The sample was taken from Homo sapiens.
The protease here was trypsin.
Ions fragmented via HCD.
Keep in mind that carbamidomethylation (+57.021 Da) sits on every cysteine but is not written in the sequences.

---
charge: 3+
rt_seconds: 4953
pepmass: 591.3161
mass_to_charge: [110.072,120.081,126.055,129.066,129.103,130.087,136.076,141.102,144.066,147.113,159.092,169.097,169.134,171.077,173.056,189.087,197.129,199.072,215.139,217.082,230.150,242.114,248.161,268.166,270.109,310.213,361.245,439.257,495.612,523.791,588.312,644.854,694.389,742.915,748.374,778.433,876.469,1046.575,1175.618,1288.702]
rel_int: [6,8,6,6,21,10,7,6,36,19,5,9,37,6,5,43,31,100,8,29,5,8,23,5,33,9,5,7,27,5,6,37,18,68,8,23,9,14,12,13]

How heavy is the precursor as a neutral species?
That works out to 1770.926 Da: (m/z − 1.00728) × 3.

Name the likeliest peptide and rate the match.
{"DTAPVLEGLKEEEITK": "99%"}

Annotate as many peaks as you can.
129.103 is y1-H2O, 130.087 is y1-NH3, 141.102 is int. AP-CO, 147.113 is y1, 169.097 is int. AP, 169.134 is int. PV-CO, 189.087 is a2, 197.129 is int. PV, 199.072 is b2-H2O, 215.139 is int. IT, 217.082 is b2, 230.150 is y2-H2O, 248.161 is y2, 268.166 is int. APV, 270.109 is b3-H2O, 310.213 is int. PVL, 361.245 is y3, 439.257 is int. PVLE, 495.612 is y13^3+, 523.791 is y9^2+, 588.312 is y10^2+, 644.854 is y11^2+, 694.389 is y12^2+, 742.915 is y13^2+, 748.374 is y6, 778.433 is y14^2+, 876.469 is y7, 1046.575 is y9, 1175.618 is y10, 1288.702 is y11